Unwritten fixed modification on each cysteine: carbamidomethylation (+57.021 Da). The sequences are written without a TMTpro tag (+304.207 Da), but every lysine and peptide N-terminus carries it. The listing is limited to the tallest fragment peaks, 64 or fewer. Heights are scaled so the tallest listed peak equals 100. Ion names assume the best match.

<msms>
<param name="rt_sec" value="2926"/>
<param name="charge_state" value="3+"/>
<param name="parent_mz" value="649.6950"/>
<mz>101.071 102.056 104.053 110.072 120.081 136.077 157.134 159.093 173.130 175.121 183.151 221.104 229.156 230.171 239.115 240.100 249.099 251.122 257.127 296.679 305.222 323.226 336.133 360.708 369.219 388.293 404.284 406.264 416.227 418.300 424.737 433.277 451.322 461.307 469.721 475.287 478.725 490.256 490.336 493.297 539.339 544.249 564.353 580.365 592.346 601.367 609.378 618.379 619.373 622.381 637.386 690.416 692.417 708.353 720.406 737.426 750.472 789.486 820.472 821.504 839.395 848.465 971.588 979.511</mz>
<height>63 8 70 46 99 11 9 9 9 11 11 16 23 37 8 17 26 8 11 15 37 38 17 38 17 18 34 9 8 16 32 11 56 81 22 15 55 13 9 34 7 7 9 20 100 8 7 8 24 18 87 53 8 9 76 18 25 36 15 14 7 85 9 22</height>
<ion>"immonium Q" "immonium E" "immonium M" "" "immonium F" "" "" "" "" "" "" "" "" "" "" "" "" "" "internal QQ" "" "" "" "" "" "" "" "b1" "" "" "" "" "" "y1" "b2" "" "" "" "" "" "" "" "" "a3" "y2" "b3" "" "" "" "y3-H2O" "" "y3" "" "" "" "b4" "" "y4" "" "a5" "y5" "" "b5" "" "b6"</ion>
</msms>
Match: VGMQQMFALGEK
How sure: firm, 99%
PTMs: only the fixed ones
Molecular formula: C74[13C]14H145N17[15N]4O23S2
Error: +0.9 ppm
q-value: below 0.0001
Protein's organism: Mus musculus
Residues the ladder does not order: none

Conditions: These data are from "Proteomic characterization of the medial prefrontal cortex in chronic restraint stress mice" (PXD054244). Sample organism: Mus musculus. Sample details: material: medial prefrontal cortex. Protease for the digest: trypsin. Measured on Orbitrap Fusion Lumos.